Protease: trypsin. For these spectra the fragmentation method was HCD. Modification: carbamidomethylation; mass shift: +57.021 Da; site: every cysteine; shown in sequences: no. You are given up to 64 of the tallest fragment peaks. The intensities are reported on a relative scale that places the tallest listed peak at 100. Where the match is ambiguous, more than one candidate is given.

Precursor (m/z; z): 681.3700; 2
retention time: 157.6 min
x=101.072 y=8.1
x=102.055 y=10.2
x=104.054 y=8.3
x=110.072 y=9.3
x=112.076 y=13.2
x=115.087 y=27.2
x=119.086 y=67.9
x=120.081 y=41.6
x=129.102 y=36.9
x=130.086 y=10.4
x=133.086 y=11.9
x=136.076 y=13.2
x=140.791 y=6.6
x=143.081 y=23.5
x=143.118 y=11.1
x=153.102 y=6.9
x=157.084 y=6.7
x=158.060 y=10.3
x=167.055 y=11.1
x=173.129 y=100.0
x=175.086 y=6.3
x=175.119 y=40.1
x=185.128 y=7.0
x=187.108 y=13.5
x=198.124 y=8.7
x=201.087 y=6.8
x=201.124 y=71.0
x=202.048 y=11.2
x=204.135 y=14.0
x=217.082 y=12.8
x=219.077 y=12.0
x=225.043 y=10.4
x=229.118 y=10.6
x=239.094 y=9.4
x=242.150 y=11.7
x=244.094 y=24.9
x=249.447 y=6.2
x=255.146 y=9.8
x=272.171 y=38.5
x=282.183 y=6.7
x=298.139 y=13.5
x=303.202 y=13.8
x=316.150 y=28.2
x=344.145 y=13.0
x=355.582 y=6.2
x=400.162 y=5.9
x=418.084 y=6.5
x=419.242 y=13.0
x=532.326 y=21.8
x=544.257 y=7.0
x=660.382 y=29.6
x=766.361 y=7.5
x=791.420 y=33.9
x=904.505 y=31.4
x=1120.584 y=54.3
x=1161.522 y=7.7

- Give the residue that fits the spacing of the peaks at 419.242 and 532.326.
  The step is 113.084; leucine or isoleucine (L/I) has residue mass 113.084 and matches it.

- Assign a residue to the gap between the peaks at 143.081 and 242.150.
  Between the peaks lies a gap of 99.069, matching valine (V), for which the residue mass is 99.068.

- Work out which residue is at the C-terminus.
  Arginine, R.

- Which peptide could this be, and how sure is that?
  {"AAVSELMQLFPR": "99%"}

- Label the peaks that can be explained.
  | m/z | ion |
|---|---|
| 101.072 | immonium Q |
| 102.055 | immonium E |
| 104.054 | immonium M |
| 115.087 | a(2) |
| 120.081 | immonium F |
| 143.081 | b(2) |
| 175.119 | y(1) |
| 242.150 | b(3) |
| 255.146 | y(2)-17 |
| 272.171 | y(2) |
| 298.139 | int(VSE-18) |
| 316.150 | int(VSE) |
| 419.242 | y(3) |
| 532.326 | y(4) |
| 660.382 | y(5) |
| 791.420 | y(6) |
| 904.505 | y(7) |
| 1120.584 | y(9) |

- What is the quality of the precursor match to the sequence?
  m/z (calc) = 681.3659; error = +6.0 ppm.

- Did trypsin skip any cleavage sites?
  None present.